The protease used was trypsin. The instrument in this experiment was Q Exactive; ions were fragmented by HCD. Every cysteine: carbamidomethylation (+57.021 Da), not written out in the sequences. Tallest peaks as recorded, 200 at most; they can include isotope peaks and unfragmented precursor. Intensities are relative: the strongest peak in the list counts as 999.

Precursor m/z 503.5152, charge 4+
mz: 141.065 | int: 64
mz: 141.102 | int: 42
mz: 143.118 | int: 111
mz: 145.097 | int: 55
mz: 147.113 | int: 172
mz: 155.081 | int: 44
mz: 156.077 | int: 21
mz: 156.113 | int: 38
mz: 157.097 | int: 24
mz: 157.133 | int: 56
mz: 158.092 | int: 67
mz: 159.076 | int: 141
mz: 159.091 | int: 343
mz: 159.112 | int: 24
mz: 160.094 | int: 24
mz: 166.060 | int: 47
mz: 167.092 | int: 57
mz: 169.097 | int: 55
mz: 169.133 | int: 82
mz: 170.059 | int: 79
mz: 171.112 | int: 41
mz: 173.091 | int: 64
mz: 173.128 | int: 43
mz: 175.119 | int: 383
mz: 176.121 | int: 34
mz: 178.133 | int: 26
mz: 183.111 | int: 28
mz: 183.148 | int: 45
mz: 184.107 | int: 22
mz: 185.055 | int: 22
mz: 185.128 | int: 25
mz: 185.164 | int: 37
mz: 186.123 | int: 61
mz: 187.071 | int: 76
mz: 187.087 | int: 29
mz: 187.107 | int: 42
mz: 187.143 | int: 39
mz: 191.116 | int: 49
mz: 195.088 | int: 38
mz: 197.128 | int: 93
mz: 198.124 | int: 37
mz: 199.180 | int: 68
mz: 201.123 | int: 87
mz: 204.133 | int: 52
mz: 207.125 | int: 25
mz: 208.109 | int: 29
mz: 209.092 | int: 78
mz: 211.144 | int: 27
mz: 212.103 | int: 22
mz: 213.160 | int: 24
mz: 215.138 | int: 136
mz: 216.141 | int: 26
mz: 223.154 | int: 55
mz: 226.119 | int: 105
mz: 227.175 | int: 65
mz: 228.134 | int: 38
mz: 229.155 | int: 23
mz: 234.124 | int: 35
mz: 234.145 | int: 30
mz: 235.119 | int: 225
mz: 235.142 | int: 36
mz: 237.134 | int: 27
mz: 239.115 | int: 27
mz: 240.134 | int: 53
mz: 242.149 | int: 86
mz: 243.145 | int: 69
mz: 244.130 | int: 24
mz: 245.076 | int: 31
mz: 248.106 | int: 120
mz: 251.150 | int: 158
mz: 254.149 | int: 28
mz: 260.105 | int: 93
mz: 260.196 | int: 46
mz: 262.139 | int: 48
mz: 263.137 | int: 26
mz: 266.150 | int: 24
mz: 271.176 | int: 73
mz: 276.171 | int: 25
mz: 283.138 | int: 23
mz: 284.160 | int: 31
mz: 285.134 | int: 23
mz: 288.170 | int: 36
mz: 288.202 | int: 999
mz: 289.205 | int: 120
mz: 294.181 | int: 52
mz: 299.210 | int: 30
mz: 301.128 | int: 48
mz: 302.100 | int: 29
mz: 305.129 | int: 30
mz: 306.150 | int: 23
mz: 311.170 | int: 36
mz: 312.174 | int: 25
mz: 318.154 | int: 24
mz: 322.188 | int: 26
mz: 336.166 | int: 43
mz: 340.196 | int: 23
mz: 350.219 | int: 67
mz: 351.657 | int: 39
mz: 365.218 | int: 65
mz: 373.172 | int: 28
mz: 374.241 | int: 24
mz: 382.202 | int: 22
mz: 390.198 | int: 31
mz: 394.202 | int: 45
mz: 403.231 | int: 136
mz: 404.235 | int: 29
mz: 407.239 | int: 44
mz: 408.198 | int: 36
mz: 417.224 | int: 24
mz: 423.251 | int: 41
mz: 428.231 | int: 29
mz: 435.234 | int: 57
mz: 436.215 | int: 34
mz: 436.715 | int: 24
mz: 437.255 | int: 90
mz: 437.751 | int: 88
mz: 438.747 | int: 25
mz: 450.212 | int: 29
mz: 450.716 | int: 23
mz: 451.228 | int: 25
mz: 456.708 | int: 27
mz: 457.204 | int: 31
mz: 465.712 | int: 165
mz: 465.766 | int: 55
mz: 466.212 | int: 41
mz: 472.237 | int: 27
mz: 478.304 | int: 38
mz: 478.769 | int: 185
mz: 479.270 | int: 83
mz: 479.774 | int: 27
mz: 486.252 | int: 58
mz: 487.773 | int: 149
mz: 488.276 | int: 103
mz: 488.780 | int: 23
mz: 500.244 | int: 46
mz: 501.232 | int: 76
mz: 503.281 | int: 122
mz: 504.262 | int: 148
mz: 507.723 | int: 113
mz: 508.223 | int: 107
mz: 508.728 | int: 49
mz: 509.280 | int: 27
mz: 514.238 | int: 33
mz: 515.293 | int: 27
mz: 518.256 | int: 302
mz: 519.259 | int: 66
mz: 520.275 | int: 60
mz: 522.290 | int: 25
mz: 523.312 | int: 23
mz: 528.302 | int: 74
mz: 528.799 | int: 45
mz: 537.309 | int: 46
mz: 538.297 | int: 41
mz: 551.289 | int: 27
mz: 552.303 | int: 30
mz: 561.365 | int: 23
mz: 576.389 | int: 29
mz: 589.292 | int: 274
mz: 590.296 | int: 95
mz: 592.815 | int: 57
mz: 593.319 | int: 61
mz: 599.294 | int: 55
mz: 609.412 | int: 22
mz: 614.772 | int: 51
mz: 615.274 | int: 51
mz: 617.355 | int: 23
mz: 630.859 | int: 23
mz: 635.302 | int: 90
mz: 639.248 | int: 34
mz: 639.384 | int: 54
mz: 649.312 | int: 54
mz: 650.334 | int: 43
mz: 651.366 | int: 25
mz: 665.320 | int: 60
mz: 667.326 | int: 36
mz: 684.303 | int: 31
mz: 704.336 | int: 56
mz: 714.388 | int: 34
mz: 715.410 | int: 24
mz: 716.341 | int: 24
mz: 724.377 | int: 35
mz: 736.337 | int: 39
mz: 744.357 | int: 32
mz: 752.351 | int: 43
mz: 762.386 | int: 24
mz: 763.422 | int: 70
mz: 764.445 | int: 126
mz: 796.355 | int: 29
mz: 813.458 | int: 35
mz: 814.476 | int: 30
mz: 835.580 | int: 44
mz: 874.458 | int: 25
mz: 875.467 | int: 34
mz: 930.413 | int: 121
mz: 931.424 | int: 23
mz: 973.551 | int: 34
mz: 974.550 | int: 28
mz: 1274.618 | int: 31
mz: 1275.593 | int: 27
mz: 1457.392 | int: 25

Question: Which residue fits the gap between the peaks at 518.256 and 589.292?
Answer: The distance between the peaks is 71.036, which fits the residue mass of alanine (A), 71.037.

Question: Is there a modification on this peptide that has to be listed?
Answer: Modifications to report: none.

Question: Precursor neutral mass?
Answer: Take the m/z, subtract 1.00728, multiply what remains by 4, and you get 2010.032 Da.

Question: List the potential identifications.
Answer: KNPVSIPHTVWYADDIR
Estimated confidence: 99%
Lower-ranked matches: none

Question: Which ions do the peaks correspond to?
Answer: y1-NH3 158.092; imm. W 159.091; imm. W isotope 160.094; y1 175.119; y1 isotope 176.121; b2-NH3 226.119; b2 243.145; int. PVS-H2O 266.150; y2-NH3 271.176; int. PVS 284.160; y2 288.202; y2 isotope 289.205; int. ADD 302.100; int. NPV 311.170; int. PHT-H2O 318.154; b3-H2O 322.188; int. PHT 336.166; b3 340.196; y3 403.231; y3 isotope 404.235; int. SIPH 435.234; b9-H2O++ 478.769; b9-H2O++ isotope 479.270; b9-H2O++ 2nd isotope 479.774; b9++ 487.773; b9++ isotope 488.276; b9++ 2nd isotope 488.780; y4-H2O 500.244; y4-NH3 501.232; y4 518.256; y4 isotope 519.259; b10-H2O++ 528.302; b10-H2O++ isotope 528.799; b10++ 537.309; y5 589.292; y5 isotope 590.296; b6 639.384; y6 752.351

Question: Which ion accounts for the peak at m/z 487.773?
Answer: The peak at m/z 487.773 comes from b9++, that is, the first 9 residues (KNPVSIPHT), charge 2+.

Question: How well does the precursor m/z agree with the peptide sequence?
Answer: Expected m/z 503.5154; deviation -0.3 ppm.

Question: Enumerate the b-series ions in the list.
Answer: b2, b3, b6, b9 and b10.

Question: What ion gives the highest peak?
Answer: The peak at m/z 288.202 is assigned to y2, which represents the last 2 residues (IR), charge 1+.